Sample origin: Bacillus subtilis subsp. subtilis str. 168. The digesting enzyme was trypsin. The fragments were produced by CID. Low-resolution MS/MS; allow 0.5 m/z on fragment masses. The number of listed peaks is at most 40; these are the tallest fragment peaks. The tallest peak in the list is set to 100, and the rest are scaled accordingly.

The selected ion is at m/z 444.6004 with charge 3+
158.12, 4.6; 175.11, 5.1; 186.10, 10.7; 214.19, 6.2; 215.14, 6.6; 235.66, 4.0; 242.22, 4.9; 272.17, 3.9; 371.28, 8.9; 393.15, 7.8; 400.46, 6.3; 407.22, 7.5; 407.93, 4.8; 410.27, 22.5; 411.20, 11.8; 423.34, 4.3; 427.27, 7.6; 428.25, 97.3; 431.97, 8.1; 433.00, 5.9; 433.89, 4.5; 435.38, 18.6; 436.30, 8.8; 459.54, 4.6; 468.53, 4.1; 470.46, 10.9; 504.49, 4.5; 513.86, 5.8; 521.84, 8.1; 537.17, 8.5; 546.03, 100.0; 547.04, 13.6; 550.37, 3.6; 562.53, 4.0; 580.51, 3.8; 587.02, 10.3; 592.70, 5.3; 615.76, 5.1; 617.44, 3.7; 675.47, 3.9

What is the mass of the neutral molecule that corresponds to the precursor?
Neutral mass: 1330.779 Da; formula: (m/z − 1.00728) × 3.

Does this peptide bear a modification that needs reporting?
Yes; oxidation on M4.

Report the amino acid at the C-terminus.
R, arginine.

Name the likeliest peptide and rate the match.
LKPM[Oxidation]KTFPVVR
Certainty: 0.98
Alternative assignments: n/a

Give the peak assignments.
y9++ 546.03
y4 470.46
b7++ 431.97
a2 214.19
y1 175.11
b2 242.22
y1-NH3 158.12
y5 617.44